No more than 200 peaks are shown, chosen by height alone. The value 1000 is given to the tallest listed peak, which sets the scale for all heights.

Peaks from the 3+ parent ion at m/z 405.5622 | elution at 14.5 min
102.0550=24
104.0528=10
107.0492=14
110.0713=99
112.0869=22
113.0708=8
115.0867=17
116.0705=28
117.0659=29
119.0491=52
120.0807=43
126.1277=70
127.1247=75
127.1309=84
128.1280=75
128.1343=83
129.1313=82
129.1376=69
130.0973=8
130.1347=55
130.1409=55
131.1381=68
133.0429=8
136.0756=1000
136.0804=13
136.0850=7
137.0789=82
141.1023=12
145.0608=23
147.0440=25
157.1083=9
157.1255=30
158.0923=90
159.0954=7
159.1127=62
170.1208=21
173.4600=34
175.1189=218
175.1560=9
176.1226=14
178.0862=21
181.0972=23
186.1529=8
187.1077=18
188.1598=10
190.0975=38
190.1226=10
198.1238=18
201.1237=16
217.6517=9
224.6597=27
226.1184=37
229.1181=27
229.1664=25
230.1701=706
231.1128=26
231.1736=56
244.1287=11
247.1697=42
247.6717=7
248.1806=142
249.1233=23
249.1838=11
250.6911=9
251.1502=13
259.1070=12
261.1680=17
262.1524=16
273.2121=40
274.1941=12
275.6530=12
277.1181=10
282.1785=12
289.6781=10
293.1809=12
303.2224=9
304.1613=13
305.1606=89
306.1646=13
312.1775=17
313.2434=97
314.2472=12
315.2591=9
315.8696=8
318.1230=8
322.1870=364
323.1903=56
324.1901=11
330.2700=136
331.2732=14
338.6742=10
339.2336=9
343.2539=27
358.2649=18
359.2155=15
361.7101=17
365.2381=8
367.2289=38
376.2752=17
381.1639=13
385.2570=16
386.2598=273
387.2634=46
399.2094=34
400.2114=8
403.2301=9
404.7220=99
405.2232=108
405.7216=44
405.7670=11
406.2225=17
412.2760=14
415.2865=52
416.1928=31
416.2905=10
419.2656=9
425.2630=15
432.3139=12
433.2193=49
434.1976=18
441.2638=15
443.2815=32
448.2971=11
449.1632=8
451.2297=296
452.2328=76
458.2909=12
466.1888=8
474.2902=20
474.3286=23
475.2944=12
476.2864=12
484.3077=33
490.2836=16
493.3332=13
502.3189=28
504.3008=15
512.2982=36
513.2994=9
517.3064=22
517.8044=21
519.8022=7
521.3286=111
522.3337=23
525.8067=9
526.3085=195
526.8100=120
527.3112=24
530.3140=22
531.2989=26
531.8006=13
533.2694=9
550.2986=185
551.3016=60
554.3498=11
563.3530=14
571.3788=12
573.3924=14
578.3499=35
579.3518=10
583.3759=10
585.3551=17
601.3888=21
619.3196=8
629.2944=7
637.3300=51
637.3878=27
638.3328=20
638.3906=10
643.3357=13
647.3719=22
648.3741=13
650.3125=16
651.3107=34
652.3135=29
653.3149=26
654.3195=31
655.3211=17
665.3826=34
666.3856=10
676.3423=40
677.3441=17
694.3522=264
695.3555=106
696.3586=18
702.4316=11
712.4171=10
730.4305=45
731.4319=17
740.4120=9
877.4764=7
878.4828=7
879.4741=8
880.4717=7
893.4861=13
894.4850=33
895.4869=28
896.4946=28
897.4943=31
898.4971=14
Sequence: YK[TMT6plex]GSVEFR (confidence 0.99)
Modified residues: a TMT 6/10/11-plex tag on K2
Chemical formula: C53[13C]4H88N13[15N]O15
Error: -0.9 ppm
Bonds covered: 7 of 7
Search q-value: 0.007
Taxon: Homo sapiens
Stretches of unproven order: none
Fragment matches: y1 175.1189, y2 322.1870, y3 451.2297, y3^2+ 226.1184, y4 550.2986, y4^2+ 275.6530, y5 637.3300, y6 694.3522, y7^2+ 526.3085, b2 521.3286, b2^2+ 261.1680, b3 578.3499, b3^2+ 289.6781, b4 665.3826, b6 893.4861, y1-18 157.1083, y1-17 158.0923, y2-17 305.1606, y3-18 433.2193, y4-17 533.2694, y5-18 619.3196, y6-18 676.3423, y6-18^2+ 338.6742, y7-18^2+ 517.3064, b2-17 504.3008, b4-18 647.3719, a2 493.3332, a4 637.3878, internal-GS-28 117.0659, internal-GS 145.0608, internal-SV-28 159.1127, internal-SV 187.1077, internal-VE-28 201.1237, internal-VE 229.1181, internal-GSV 244.1287, internal-EF-28 249.1233, internal-EF-18 259.1070, internal-EF 277.1181, internal-K[TMT6plex]G 415.2865, internal-K[TMT6plex]GS-18 484.3077, internal-K[TMT6plex]GS 502.3189, internal-K[TMT6plex]GSV 601.3888, imm E 102.0550, imm R-17 112.0869, imm F 120.0807, imm Y 136.0756, cleaved tag 230.1701, tag reporter 126.1277, tag reporter 127.1247, tag reporter 127.1309, tag reporter 128.1280, tag reporter 128.1343, tag reporter 129.1313, tag reporter 129.1376, tag reporter 130.1347, tag reporter 130.1409, tag reporter 131.1381, imm Y isotope 137.0789, y1-17 isotope 159.0954, y1 isotope 176.1226, cleaved tag isotope 231.1736, y2-17 isotope 306.1646, y2 isotope 323.1903, internal-K[TMT6plex]G isotope 416.2905, y3 isotope 452.2328, y7-18^2+ isotope 517.8044, b2 isotope 522.3337, y7^2+ isotope 526.8100, y7^2+ 2nd isotope 527.3112, y4 isotope 551.3016, b3 isotope 579.3518, y5 isotope 638.3328, a4 isotope 638.3906, b4-18 isotope 648.3741, b4 isotope 666.3856, y6-18 isotope 677.3441, y6 isotope 695.3555, y6 2nd isotope 696.3586

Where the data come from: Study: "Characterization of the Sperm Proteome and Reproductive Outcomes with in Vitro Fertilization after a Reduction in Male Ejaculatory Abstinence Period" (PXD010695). The sample under study is from Homo sapiens. Sperm proteins digested with trypsin; label-free LC-MS/MS proteomics and analysis of lysine modifications (trimethyl, butyryl, propionyl, malonyl). Experimental condition: material: sperm from semen; clinical group: normal. Digestion was done with trypsin. Fragmentation by HCD; spectra measured on Orbitrap Fusion.